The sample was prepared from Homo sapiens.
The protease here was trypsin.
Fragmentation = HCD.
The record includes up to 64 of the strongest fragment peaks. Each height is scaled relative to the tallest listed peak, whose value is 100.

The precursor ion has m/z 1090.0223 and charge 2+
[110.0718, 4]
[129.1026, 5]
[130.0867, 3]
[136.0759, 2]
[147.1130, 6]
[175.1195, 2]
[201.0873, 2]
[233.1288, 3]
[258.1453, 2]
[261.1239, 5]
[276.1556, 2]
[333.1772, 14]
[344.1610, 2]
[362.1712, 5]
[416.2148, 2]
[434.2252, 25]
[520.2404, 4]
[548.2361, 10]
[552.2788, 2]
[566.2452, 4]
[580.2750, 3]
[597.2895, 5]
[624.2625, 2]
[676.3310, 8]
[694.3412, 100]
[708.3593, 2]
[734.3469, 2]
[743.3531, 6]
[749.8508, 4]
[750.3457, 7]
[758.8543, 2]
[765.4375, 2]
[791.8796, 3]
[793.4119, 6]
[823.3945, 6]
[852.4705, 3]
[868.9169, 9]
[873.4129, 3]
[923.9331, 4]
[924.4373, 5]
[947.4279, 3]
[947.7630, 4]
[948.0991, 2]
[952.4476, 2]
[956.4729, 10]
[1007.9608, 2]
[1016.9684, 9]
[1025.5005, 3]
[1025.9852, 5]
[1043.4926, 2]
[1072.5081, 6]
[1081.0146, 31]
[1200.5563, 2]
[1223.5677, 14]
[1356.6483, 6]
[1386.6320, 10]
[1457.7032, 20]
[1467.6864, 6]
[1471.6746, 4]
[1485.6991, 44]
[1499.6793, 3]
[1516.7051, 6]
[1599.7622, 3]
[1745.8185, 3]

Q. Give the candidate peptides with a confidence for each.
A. EALEHKDREDYVPYTGEK
Confidence: very high

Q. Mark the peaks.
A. H immonium at 110.07, y1-H2O at 129.10, y1-NH3 at 130.09, Y immonium at 136.08, y1 at 147.11, b2 at 201.09, internal PY-CO at 233.13, y2-H2O at 258.15, internal PY at 261.12, y2 at 276.16, y3 at 333.18, internal PYT-H2O at 344.16, internal PYT at 362.17, y4-H2O at 416.21, y4 at 434.23, internal PYTGE at 548.24, a5 at 552.28, b5 at 580.28, y5 at 597.29, y6-H2O at 676.33, y6 at 694.34, b12-H2O 2+ at 734.35, b12 2+ at 743.35, b13 2+ at 791.88, y7 at 793.41, b7 at 823.39, y14 2+ at 868.92, b14 2+ at 873.41, b15 2+ at 923.93, y15-H2O 2+ at 924.44, b16 2+ at 952.45, y8 at 956.47, b17-H2O 2+ at 1007.96, b17 2+ at 1016.97, y17 2+ at 1025.50, precursor-H2O 2+ at 1081.01, b10 at 1223.57, y11 at 1356.65, b11 at 1386.63, a12 at 1457.70, b12-H2O at 1467.69, y12 at 1471.67, b12 at 1485.70, y13 at 1599.76, b14 at 1745.82

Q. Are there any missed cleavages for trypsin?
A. Count: 2. Location: after K6 and R8.

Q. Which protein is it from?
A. Tropomodulin-3 (TMOD3, Q9NYL9), residues 76 to 93.

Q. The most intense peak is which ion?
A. m/z 694.3412 = y6; the last 6 residues (PYTGEK), charge 1+.